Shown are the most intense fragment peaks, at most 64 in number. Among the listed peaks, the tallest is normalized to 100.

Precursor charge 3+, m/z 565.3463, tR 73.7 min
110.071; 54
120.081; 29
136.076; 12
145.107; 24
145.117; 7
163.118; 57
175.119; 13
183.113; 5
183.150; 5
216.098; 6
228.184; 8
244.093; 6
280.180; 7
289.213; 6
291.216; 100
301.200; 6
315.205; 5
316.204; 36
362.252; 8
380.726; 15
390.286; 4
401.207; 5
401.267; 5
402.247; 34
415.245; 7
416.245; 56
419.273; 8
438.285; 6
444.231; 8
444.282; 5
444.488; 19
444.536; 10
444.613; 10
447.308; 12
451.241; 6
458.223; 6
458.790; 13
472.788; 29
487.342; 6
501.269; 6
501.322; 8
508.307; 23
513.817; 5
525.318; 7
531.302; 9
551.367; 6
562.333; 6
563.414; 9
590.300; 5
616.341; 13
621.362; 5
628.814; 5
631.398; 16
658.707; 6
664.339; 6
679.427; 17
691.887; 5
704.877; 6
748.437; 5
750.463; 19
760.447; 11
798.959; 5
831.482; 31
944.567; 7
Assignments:
ion	m/z
F immonium	120.081
y1	291.216
b3^2	316.204
b4^2	380.726
y2-NH3	402.247
b5^2	416.245
y2	419.273
b6^2	472.788
b7^2	508.307
b3	631.398
y4	679.427
y5	750.463
b4	760.447
b5	831.482
b6	944.567
Sequence: [iTRAQ4plex]-K[iTRAQ4plex]VDEAIALFQK[iTRAQ4plex], probability 99%
Monoisotopic mass: 1693.0140 Da; Matched intensity: 48%; Bonds covered: 7 of 10

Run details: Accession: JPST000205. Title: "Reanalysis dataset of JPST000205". Sample source (organism): Homo sapiens. Recorded for this sample: strain: HCT116; material: cells; health: colorectal cancer; itraq mix: metastatic clone (116, 117) vs non-metastatic parent clone (114, 115). Digestion: trypsin. Mass spectrometer used: LTQ Orbitrap Velos.